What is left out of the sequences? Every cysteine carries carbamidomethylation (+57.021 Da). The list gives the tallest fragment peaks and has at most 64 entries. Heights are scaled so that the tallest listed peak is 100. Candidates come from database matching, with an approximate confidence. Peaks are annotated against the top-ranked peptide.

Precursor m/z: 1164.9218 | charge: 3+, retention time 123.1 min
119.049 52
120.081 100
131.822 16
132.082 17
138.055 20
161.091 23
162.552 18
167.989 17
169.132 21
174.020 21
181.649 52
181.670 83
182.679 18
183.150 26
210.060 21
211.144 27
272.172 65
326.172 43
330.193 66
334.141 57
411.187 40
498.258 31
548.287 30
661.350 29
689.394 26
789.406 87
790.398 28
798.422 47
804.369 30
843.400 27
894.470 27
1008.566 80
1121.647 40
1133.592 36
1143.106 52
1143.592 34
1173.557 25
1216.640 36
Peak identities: 272.172 is y2, 548.287 is y4, 798.422 is y6, 1008.566 is y8, 1121.647 is y9, 789.406 is y13(2+), 894.470 is y15(2+), 1143.106 is y20(2+), 1216.640 is y21(2+), 334.141 is b3, 1143.592 is parent-CH4SO(3+), 183.150 is int(PL-CO), 211.144 is int(PL), 326.172 is int(PVE), 498.258 is int(PLESA), 120.081 is imm. F
Best hit: ADFAPVELAM[Oxidation]FPLESAPLPDEDLPLHIFEPR (prob. 0.90)
Modified residues: oxidation on M10; Calculated monoisotopic mass: 3491.7323 Da; Precursor error: +3.2 ppm; Matched intensity: 53%; Backbone bonds with an ion: 10 of 30; Protein: Lon N-terminal domain-containing protein (Rv0434, P96280); Location: 2-32; Order not shown by the fragments: A1-F3, A4-M10, P12-A16, P17-L18, P19-D22, P24-L25, H26-I27, F28-E29, P30-R31

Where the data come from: Sample from Mycobacterium tuberculosis H37Rv. Protein digestion was performed with trypsin. Source instrument: Orbitrap Eclipse.